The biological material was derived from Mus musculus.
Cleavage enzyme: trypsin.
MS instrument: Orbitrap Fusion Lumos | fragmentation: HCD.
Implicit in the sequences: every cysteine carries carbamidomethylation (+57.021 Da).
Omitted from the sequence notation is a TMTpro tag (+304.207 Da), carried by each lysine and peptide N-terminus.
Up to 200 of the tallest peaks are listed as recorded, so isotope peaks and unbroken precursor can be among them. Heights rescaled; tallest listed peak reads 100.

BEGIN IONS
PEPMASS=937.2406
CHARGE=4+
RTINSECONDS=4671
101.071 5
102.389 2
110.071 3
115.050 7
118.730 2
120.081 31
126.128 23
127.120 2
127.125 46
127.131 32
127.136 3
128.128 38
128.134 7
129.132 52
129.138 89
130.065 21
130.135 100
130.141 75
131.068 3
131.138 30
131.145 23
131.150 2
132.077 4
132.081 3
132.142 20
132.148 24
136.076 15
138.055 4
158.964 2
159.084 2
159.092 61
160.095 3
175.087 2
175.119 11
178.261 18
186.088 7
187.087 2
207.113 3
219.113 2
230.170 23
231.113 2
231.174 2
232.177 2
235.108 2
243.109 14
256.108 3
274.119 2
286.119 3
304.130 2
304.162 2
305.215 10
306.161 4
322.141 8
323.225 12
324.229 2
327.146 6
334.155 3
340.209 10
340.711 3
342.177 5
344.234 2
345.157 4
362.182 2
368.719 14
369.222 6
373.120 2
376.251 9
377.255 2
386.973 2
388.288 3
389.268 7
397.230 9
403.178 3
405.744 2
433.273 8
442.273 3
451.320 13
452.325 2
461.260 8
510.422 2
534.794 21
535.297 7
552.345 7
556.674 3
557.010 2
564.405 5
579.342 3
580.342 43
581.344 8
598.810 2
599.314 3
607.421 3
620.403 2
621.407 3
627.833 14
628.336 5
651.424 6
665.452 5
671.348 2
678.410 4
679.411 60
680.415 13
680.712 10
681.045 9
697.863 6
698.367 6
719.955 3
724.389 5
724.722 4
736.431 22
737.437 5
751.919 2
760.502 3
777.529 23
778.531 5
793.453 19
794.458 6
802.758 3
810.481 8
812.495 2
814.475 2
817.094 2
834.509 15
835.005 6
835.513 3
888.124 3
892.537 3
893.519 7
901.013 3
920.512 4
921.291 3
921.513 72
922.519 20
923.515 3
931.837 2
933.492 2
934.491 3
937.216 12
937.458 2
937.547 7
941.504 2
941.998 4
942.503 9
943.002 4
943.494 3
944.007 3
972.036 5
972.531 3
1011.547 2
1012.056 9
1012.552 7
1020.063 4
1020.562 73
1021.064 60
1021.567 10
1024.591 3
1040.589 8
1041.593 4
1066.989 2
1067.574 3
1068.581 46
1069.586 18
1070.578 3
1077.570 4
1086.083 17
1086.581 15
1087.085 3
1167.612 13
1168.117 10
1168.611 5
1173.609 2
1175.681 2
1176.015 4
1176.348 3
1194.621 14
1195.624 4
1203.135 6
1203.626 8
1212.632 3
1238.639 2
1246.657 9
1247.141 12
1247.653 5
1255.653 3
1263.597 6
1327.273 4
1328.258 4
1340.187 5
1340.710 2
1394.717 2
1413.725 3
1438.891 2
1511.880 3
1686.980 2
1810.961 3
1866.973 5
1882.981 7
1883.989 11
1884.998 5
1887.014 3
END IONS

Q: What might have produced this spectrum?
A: AGFVGGQFWSAYMPCDTQNKDAVKR
P(correct): 99%

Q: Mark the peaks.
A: 130.135 tag reporter, 129.138 tag reporter, 130.141 tag reporter, 1020.562 y12^2, 921.513 b7, 159.092 imm W, 1021.064 y12^2 iso1, 679.411 b4, 129.132 tag reporter, 127.125 tag reporter, 1068.581 b8, 580.342 b3, 128.128 tag reporter, 127.131 tag reporter, 120.081 imm F, 131.138 tag reporter, 132.148 tag reporter, 131.145 tag reporter, 126.128 tag reporter, 777.529 y4, 736.431 b5, 922.519 b7 iso1, 132.142 tag reporter, 793.453 b6, 1069.586 b8 iso1, 1086.083 y13^2, 1086.581 y13^2 iso1, 834.509 y9^2, 136.076 imm Y, 243.109 int QN, 1194.621 y15-NH3^2, 1167.612 y14^2, 680.415 b4 iso1, 175.119 y1, 1168.117 y14^2 iso1, 305.215 tag ion, 680.712 y12^3, 1021.567 y12^2 iso2, 376.251 b1, 681.045 y12^3 iso1, 1246.657 y16^2, 1012.056 y12-NH3^2, 581.344 b3 iso1, 433.273 b2, 1203.626 y15^2 iso1, 1040.589 a8, 322.141 int SAY, 552.345 a3, 115.050 int GG, 1012.552 y12-NH3^2 iso1, 186.088 int GQ, 389.268 y4^2, 893.519 a7, 128.134 tag reporter, 835.005 y9^2 iso1, 327.146 int WSA-H2O, 794.458 b6 iso1, 1203.135 y15^2, 724.389 y13^3, 778.531 y4 iso1, 972.036 y11^2, 737.437 b5 iso1, 101.071 imm Q, 1168.611 y14^2 iso2, 342.177 int VGGQ, 345.157 int WSA, 1041.593 a8 iso1, 1077.570 y13-NH3^2, 306.161 int FW-CO, 724.722 y13^3 iso1, 556.674 y9^3, 334.155 int FW, 923.515 b7 iso2, 607.421 y2, 160.095 imm W iso1, 972.531 y11^2 iso1, 256.108 int WS-H2O, 127.136 tag reporter, 719.955 y7^2, 835.513 y9^2 iso2, 1087.085 y13^2 iso2, 207.113 int AY-CO, 760.502 y4-NH3, 1394.717 b11-H2O, 274.119 int WS, 373.120 int PCD, 557.010 y9^3 iso1, 377.255 b1 iso1, 235.108 int AY, 131.150 tag reporter, 304.130 int SAY-H2O, 1438.891 y7, 1011.547 y12-H2O^2, 127.120 tag reporter

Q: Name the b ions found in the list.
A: b1, b2, b3, b4, b5, b6, b7 and b8.

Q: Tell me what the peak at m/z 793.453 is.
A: The ion observed at m/z 793.453 is b6. It represents the first 6 residues (AGFVGG), charge 1+.